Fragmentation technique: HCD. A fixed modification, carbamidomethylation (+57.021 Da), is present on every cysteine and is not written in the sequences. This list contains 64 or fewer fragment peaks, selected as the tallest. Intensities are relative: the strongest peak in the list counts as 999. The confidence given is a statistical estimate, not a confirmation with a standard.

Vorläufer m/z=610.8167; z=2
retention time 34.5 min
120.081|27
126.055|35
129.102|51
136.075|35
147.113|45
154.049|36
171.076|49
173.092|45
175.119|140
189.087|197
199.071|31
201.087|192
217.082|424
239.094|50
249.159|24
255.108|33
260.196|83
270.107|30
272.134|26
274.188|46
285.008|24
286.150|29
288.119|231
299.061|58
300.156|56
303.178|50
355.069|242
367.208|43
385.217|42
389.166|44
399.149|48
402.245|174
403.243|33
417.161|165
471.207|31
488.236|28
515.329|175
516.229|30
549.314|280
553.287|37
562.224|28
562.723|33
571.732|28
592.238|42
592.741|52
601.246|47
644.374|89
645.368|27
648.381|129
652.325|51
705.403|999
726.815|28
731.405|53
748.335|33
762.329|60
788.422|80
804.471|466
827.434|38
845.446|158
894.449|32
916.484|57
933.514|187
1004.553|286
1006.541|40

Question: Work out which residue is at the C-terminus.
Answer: Arginine, R.

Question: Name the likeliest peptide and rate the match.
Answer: SEAEVGVFVQR
Reliability: firm

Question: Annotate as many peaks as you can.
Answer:
175.12,y1
303.18,y2
402.25,y3
549.31,y4
648.38,y5
705.40,y6
804.47,y7
933.51,y8
1004.55,y9
217.08,b2
288.12,b3
417.16,b4
516.23,b5
286.15,y2-NH3
385.22,y3-NH3
916.48,y8-NH3
199.07,b2-H2O
270.11,b3-H2O
399.15,b4-H2O
189.09,a2
389.17,a4
488.24,a5
173.09,int(EA-CO)
201.09,int(EA)
300.16,int(AEV)
120.08,immonium F

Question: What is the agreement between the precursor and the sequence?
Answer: The theoretical value, m/z 610.8171, yields a relative error of -0.7 ppm.